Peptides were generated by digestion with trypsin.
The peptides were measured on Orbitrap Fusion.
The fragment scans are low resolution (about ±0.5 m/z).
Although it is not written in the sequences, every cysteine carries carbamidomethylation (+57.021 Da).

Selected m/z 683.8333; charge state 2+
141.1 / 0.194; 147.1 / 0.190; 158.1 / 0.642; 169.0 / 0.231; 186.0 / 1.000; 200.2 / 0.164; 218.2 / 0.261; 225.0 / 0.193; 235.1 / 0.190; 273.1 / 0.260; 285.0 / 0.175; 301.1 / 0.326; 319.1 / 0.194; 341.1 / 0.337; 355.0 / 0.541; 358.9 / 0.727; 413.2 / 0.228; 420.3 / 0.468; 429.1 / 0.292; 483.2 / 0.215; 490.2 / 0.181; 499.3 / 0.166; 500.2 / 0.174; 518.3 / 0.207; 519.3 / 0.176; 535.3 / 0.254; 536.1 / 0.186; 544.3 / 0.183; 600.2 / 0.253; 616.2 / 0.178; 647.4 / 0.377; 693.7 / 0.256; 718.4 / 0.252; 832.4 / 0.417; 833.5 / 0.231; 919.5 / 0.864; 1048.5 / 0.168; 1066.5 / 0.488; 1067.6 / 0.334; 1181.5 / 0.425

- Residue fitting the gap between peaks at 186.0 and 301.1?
  A gap of 115.1 fits aspartate (D), residue mass 115.0.

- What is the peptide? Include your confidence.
  NADFSNANLTTAK
P(correct): 99%

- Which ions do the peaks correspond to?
  y1+ at 147.1, a2+ at 158.1, b2-NH3+ at 169.0, b2+ at 186.0, y2-H2O+ at 200.2, y2+ at 218.2, a3+ at 273.1, b3+ at 301.1, y3+ at 319.1, y4+ at 420.3, b5-NH3+ at 518.3, b5+ at 535.3, y6+ at 647.4, y7+ at 718.4, y8+ at 832.4, y8+ isotope at 833.5, y9+ at 919.5, b10+ at 1048.5, y10+ at 1066.5, y10+ isotope at 1067.6, y11+ at 1181.5

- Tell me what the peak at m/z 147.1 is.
  Ion y1+ is the peak at m/z 147.1: the last residue (K), charge 1+.

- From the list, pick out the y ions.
  y1, y2, y3, y4, y6, y7, y8, y9, y10 and y11.

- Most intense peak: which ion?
  Peak at m/z 186.0, assigned b2+: the first 2 residues (NA), charge 1+.